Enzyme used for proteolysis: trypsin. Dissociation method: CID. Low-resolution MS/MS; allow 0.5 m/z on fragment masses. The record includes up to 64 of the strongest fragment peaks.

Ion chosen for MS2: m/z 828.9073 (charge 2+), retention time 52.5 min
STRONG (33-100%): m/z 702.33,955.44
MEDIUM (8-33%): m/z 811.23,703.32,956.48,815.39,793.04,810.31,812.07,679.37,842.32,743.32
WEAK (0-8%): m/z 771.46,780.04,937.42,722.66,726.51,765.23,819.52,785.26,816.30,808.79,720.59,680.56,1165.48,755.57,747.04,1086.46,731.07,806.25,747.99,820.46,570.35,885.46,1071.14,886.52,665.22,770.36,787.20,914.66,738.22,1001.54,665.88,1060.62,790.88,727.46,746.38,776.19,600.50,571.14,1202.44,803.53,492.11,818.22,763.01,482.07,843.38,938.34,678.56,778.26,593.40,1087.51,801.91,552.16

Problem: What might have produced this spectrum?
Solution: VIDQDGDVIPLSDDR
Confidence in the match: secure

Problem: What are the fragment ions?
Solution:
492.11  y_4+
702.33  y_6+
703.32  y_6+ 13C
743.32  b_7+
815.39  y_7+
816.30  y_7+ 13C
842.32  b_8+
843.38  b_8+ 13C
937.42  b_9-H2O+
955.44  b_9+
956.48  b_9+ 13C
1086.46  y_10+
1087.51  y_10+ 13C

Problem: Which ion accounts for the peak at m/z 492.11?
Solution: For m/z 492.11, the assignment is y_4+: the last 4 residues (SDDR), charge 1+.